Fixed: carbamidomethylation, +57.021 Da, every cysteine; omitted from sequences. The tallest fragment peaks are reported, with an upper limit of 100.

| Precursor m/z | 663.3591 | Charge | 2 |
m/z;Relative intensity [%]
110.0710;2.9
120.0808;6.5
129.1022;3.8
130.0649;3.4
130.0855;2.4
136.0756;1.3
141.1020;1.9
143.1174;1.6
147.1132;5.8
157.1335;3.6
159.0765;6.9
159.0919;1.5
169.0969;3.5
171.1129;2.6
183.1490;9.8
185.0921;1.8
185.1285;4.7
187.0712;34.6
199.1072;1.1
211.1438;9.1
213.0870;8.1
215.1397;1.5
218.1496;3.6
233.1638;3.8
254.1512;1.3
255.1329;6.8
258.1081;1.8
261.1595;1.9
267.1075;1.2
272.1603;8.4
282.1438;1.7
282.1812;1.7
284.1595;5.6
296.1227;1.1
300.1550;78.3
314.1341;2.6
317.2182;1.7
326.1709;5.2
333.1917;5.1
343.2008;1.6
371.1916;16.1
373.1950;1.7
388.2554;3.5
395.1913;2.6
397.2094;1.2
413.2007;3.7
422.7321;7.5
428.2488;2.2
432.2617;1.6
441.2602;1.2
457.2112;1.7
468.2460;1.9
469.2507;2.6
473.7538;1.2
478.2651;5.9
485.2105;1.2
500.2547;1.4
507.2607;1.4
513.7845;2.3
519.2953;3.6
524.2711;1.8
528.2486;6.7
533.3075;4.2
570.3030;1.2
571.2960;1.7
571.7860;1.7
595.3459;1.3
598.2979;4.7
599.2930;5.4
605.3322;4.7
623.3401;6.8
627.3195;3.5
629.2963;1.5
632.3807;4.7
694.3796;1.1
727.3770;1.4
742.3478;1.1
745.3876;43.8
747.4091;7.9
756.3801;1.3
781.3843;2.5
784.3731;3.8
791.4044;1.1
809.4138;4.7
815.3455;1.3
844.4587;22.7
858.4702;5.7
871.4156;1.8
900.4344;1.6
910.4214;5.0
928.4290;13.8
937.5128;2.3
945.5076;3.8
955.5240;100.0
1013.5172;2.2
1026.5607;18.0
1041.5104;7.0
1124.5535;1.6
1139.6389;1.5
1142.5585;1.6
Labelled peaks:
129.1022 → y1-H2O+
130.0855 → y1-NH3+
141.1020 → int AP-CO
147.1132 → y1+
157.1335 → int AL-CO
159.0765 → a2+
159.0919 → immonium W
169.0969 → int AP
183.1490 → int PL-CO
185.0921 → int PD-CO
185.1285 → int AL
187.0712 → b2+
211.1438 → int PL
213.0870 → int PD
272.1603 → a3+
282.1438 → b3-H2O+
282.1812 → int LAP
296.1227 → int PDT-H2O
300.1550 → b3+
314.1341 → int PDT
326.1709 → int LPD
333.1917 → y2+
371.1916 → b4+
373.1950 → y6++
413.2007 → int PDTV
432.2617 → y3+
468.2460 → b5+
478.2651 → y8++
513.7845 → y9++
524.2711 → int PLPDT
533.3075 → y4+
623.3401 → int PLPDTV
727.3770 → y6-H2O+
745.3876 → y6+
858.4702 → y7+
937.5128 → y8-H2O+
955.5240 → y8+
1026.5607 → y9+
1139.6389 → y10+
Best match: DALAPLPDTVWK
Match confidence: 0.99
Calculated mass: 1324.7027 Da
Mass error: +0.7 ppm
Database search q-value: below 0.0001
Order not fixed by the main ion series: D1-A2, P7-D8
Likely also present: LFAHEWSGITPDIMAVAK, charge 3, m/z 662.68; its peaks: y2+ 218.1496, b2+ 261.1595, y3+ 317.2182, y4+ 388.2554, y5+ 519.2953, b5+ 598.2979, y6+ 632.3807, y7+ 747.4091, b6+ 784.3731, y8+ 844.4587, b8+ 928.4290, y9+ 945.5076, b9+ 1041.5104, b10+ 1142.5585

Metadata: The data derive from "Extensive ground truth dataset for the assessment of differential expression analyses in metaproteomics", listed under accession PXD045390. The digesting enzyme was trypsin. Instrument and fragmentation method: Orbitrap Exploris 480, HCD.